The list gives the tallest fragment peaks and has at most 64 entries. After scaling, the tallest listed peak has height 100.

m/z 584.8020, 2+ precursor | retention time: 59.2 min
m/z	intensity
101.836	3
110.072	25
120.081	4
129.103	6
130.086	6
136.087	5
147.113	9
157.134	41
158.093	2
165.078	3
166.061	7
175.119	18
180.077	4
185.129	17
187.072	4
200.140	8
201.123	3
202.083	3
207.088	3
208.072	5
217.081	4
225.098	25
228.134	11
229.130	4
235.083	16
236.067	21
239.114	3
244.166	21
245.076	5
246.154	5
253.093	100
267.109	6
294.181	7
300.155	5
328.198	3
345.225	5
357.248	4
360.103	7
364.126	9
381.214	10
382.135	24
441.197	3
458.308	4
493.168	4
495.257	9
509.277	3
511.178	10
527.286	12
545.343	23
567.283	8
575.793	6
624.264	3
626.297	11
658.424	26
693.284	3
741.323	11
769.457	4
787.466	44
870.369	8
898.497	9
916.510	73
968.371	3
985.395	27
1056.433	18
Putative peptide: EHDQ[Deamidated]LIEKR
How sure: almost certain
Mods: deamidation on Q4 | Theoretical neutral mass: 1167.5884 Da | Mass error: +0.9 ppm | Share of listed intensity explained: 26% | Backbone bonds with an ion: 5 of 8 | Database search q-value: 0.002 | Protein: Exportin-1 (XPO1, O14980) | Species: Homo sapiens | Observed mass: 1167.589 Da | Residues whose order the peaks leave open: E1-H2, I6-K8
Fragment ions: 110.072 = imm. H; 158.093 = y1-NH3; 175.119 = y1; 239.114 = a2; 267.109 = b2; 364.126 = b3-H2O; 382.135 = b3; 493.168 = b4-H2O; 511.178 = b4; 545.343 = y4; 575.793 = precursor-H2O++; 624.264 = b5; 658.424 = y5; 769.457 = y6-H2O; 787.466 = y6

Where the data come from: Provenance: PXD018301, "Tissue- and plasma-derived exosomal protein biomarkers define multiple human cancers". Species listed for the study: Homo sapiens and Mus musculus. Sample details: material: exosomes from cell culture supernatant; extract: sequential ultracentrifugation, tryptic digest. Cleavage enzyme: trypsin. The fragments were produced by HCD.